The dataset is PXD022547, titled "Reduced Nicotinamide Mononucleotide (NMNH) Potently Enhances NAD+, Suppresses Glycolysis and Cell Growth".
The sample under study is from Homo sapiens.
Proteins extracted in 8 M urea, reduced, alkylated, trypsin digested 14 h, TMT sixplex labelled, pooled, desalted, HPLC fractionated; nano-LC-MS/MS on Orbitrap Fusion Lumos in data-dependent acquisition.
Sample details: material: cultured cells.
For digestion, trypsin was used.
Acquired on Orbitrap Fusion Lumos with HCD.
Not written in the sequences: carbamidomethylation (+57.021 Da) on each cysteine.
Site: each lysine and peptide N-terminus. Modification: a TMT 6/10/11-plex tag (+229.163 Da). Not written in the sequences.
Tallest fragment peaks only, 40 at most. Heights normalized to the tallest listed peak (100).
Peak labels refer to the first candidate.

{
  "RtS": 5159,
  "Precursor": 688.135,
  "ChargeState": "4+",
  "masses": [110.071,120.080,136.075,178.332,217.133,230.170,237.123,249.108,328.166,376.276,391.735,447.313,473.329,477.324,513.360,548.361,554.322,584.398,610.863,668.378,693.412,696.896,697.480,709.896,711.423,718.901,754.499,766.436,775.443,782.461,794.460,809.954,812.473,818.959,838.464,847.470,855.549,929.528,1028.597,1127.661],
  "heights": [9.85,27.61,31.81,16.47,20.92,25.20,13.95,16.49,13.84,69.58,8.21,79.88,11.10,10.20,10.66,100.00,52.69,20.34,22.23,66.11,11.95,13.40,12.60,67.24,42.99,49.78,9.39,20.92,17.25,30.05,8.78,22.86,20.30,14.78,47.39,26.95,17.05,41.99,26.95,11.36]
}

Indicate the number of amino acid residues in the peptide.
Peptide length = 22 residues.

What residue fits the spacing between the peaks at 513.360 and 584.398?
Spacing 71.038 -> alanine (A), residue mass 71.037.

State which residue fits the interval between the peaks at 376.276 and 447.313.
The residue mass of alanine (A) is 71.037, which matches the gap of 71.037.

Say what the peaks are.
{"376.276": "y1", "447.313": "y2", "548.361": "y3", "711.423": "y4", "812.473": "y5", "513.360": "b3", "584.398": "b4", "697.480": "b5", "754.499": "b6", "855.549": "b7", "554.322": "b9 2+", "610.863": "b10 2+", "668.378": "b11 2+", "718.901": "b12 2+", "775.443": "b13 2+", "818.959": "b14 2+", "847.470": "b15 2+", "693.412": "y4-H2O", "794.460": "y5-H2O", "709.896": "b12-H2O 2+", "766.436": "b13-H2O 2+", "809.954": "b14-H2O 2+", "838.464": "b15-H2O 2+", "110.071": "H immonium", "120.080": "F immonium", "136.075": "Y immonium", "230.170": "cleaved tag"}

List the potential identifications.
ALVAIGTHDLDTLSGPFTYTAK [near certain]

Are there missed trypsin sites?
Count: 0.

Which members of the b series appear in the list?
b3, b4, b5, b6, b7, b9, b10, b11, b12, b13, b14 and b15.

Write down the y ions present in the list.
y1, y2, y3, y4 and y5.